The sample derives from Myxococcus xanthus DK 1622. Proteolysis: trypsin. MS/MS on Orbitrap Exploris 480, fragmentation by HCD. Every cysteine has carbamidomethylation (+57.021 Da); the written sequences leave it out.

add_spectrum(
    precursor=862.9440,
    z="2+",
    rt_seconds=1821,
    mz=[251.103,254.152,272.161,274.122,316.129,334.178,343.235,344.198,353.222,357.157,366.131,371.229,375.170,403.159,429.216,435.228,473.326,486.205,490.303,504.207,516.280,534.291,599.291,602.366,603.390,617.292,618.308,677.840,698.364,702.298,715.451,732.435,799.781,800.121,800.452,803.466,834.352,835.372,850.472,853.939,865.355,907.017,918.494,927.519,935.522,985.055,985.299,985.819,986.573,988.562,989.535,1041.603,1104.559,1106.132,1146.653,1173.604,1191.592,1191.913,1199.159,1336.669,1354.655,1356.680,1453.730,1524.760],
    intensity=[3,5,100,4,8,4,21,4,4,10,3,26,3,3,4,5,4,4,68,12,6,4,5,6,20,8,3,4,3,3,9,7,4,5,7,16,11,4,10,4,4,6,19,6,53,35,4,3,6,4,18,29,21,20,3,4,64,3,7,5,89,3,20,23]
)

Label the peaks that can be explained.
[(490.30, "y(4)"), (603.39, "y(5)"), (732.44, "y(6)"), (803.47, "y(7)"), (918.49, "y(8)"), (989.54, "y(9)"), (1104.56, "y(10)"), (1191.59, "y(11)"), (1354.66, "y(12)"), (1453.73, "y(13)"), (1524.76, "y(14)"), (272.16, "b(3)"), (371.23, "b(4)"), (534.29, "b(5)"), (254.15, "b(3)-H2O"), (353.22, "b(4)-H2O"), (516.28, "b(5)-H2O"), (343.24, "a(4)"), (853.94, "p-H2O(2+)"), (251.10, "internal YS"), (334.18, "internal AVY"), (344.20, "internal PFV"), (366.13, "internal YSD")]

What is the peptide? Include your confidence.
{"TVAVYSDADAELPFVK": "99%"}
Likely interfering peptide: TSWELVGIRPTQAGTCIIEAVKR, charge 3, m/z 862.47; its peaks: b(3) 375.17, b(4) 504.21, y(5) 602.37, b(5) 617.29, y(6) 715.45, y(8) 988.56